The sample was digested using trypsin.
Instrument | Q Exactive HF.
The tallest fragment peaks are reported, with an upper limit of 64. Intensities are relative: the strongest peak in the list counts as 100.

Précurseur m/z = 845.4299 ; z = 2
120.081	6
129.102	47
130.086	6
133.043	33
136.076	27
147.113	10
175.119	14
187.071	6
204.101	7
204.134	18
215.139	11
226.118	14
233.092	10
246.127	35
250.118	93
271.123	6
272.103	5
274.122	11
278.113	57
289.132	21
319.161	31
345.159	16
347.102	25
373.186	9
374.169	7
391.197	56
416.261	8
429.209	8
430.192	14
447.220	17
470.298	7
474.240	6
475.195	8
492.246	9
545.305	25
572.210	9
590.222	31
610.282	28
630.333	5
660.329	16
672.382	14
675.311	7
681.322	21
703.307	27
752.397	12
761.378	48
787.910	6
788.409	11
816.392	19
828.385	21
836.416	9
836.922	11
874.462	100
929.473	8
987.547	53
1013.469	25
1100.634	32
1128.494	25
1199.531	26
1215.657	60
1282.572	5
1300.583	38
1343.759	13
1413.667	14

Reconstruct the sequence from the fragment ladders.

The precursor ion at m/z 845.4299 carries charge 2+, so its neutral mass is 1688.845 Da.

y fragments, read from the C-terminus, starting with one water and one proton (19.018):
y1 175.119: +156.101 = R
y3 416.261: +241.142 = a gap that may be L/I + Q (this step gives no order)
y4 545.305: +129.044 = E
y5 660.329: +115.024 = D
y6 761.378: +101.049 = T
y7 874.462: +113.084 = L/I
y8 987.547: +113.085 = L/I
y9 1100.634: +113.087 = L/I
y10 1215.657: +115.023 = D
y11 1343.759: +128.102 = K
MH+ exceeds the last y ion by 346.09, corresponding to a gap that may be C(+57.02) + W (this step gives no order)

Reading from the N-terminal end, the b series starts at a proton (1.007):
b? 187.071: +186.064 = a gap that may be W, or A + D, or E + G (this step gives no order)
b? 347.102: +160.031 = C(+57.02)
b? 475.195: +128.093 = K
b? 590.222: +115.027 = D
b? 703.307: +113.085 = L/I
b? 816.392: +113.085 = L/I
b? 929.473: +113.081 = L/I

These steps get as far as [186.064 Da]C[+57.0215]KDLLLTDE[241.142 Da]R, leaving the gaps open. L = Leu or Ile.

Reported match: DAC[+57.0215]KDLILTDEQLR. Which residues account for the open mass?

186.064: DA, 186.064 by calculation
241.142: QL, 241.143 by calculation
The whole peptide comes to 1688.840 Da, against 1688.845 measured.

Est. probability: 99%
What each peak is: 133.043: immonium C(cam), 175.119: y1, 187.071: b2, 215.139: internal-LT, 289.132: internal-C[+57.0215]K, 347.102: b3, 416.261: y3, 470.298: internal-KDLI, 475.195: b4, 545.305: y4, 572.210: b5-H2O, 590.222: b5, 660.329: y5, 672.382: y11(2+), 675.311: a6, 703.307: b6, 752.397: y12(2+), 761.378: y6, 787.910: y13(2+), 788.409: y13(2+) isotope, 816.392: b7, 836.416: precursor-H2O(2+), 836.922: precursor-NH3(2+), 874.462: y7, 929.473: b8, 987.547: y8, 1100.634: y9, 1215.657: y10, 1343.759: y11